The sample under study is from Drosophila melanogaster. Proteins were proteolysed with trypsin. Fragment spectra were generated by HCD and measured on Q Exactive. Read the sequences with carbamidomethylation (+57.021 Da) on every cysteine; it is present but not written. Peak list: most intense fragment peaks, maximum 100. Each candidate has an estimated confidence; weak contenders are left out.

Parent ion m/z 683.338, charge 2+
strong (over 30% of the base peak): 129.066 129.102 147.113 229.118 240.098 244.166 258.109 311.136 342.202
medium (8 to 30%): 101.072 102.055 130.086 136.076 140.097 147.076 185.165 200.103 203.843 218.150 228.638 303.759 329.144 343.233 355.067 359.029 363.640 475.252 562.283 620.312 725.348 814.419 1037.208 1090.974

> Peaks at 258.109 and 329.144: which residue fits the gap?
Taking the difference yields 71.035, in agreement with alanine (A), residue mass 71.037.

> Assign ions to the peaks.
y1	147.113
y2	218.150
y5	475.252
y6	562.283
y7	725.348
b2	258.109
b3	329.144
y1-H2O	129.102
y1-NH3	130.086
b2-H2O	240.098
b3-H2O	311.136
a1	102.055
imm(Q)	101.072
imm(Y)	136.076

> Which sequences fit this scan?
EQAAQLYSAGEAK
ID confidence: confident
Competing matches: n/a

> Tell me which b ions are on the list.
b2 and b3.

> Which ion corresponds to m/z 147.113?
That peak, m/z 147.113, is y1: the last residue (K), charge 1+.